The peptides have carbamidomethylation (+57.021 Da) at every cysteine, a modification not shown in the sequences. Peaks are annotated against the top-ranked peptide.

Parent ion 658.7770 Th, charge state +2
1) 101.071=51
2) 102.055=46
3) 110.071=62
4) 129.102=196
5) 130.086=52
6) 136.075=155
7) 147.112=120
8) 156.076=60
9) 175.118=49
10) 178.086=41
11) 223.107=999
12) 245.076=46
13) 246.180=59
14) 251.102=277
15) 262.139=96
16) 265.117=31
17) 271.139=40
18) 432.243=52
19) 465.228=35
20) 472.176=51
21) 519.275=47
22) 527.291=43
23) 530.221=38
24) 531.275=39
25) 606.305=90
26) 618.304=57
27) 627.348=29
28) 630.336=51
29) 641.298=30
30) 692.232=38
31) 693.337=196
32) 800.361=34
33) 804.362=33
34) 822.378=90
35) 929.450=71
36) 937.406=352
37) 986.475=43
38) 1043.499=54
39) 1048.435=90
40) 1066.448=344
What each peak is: 147.112 -> y1, 246.180 -> y2, 432.243 -> y4, 519.275 -> y5, 606.305 -> y6, 693.337 -> y7, 822.378 -> y8, 937.406 -> y9, 1066.448 -> y10, 251.102 -> b2, 129.102 -> y1-H2O, 130.086 -> y1-NH3, 804.362 -> y8-H2O, 1048.435 -> y10-H2O, 223.107 -> a2, 245.076 -> int(ED), 102.055 -> immonium E, 136.075 -> immonium Y
Rank 1: SYEDESSSGEVK (prob. 99%)
Mods: none | Chemical formula: C53H81N13O26 | Calculated monoisotopic mass: 1315.5416 Da | Precursor mass error: -1.6 ppm | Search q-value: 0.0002 | From protein: Hypoxanthine phosphoribosyltransferase (LOC116301733, A0A6P8IJT1) | Position in protein: 104-115 | Measured neutral mass: 1315.539 Da | Order taken from the database: S1-Y2, G9-E10

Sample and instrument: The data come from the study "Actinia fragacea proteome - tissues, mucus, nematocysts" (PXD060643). Material from Actinia fragacea was analysed. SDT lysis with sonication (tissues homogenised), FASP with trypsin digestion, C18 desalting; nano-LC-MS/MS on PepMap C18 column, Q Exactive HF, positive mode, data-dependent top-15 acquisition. Experimental condition: extract: SDT buffer protein extract, trypsin digest. Digest: trypsin. Acquisition was done on Q Exactive HF.